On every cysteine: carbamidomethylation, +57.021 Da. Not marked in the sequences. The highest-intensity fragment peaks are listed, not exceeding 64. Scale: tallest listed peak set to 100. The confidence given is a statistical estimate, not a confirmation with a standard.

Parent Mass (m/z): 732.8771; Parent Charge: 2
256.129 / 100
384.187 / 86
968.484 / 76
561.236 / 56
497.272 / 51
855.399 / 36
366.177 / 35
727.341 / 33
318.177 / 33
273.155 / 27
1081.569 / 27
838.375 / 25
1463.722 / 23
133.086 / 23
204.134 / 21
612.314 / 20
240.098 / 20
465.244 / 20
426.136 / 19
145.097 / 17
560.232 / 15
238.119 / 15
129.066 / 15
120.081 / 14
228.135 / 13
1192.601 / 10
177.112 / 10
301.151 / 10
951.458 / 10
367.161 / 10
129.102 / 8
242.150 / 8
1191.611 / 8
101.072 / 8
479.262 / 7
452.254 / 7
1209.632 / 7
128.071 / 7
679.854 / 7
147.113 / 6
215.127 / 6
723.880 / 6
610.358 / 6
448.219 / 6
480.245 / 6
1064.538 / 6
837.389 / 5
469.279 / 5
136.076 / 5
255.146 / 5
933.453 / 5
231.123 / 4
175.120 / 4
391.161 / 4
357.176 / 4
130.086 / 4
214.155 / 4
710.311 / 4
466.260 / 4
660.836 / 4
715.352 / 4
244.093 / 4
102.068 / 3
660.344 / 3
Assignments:
m/z 147.113: y1 +K
m/z 204.134: y2 +G
m/z 318.177: y3 +N
m/z 465.244: y4 +F
m/z 612.314: y5 +F
m/z 727.341: y6 +D
m/z 855.399: y7 +Q
m/z 968.484: y8 +L
m/z 1081.569: y9 +L
m/z 1209.632: y10 +Q
m/z 128.071: b1 +(+27.99)-V
m/z 256.129: b2 +Q
m/z 384.187: b3 +Q
m/z 497.272: b4 +L
m/z 610.358: b5 +L
m/z 129.102: y1-H2O
m/z 130.086: y1-NH3
m/z 301.151: y3-NH3
m/z 448.219: y4-NH3
m/z 710.311: y6-NH3
m/z 837.389: y7-H2O
m/z 838.375: y7-NH3
m/z 951.458: y8-NH3
m/z 1064.538: y9-NH3
m/z 1191.611: y10-H2O
m/z 1192.601: y10-NH3
m/z 660.344: y11-H2O++
m/z 660.836: y11-NH3++
m/z 238.119: b2-H2O
m/z 366.177: b3-H2O
m/z 367.161: b3-NH3
m/z 479.262: b4-H2O
m/z 480.245: b4-NH3
m/z 228.135: a2
m/z 469.279: a4
m/z 214.155: int QL-CO
m/z 242.150: int QL
m/z 244.093: int QD
m/z 357.176: int LQD
m/z 391.161: int QDF
m/z 101.072: immonium Q
m/z 120.081: immonium F
Call: (+27.99)-VQQLLQDFFNGK (80%); alternatively none of these (20%)

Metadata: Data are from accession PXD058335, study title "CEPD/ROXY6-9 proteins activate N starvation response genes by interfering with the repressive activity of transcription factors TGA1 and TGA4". Sampled organism(s): Arabidopsis thaliana. Sample details: strain: Col-0; material: root; treatment: biotin 150 µM, 1 h; extract: streptavidin pull-down of biotinylated proteins. Enzymatic digestion was performed using trypsin. Source instrument: Q Exactive HF. The software merged each recognised isotope cluster into one peak at charge 1.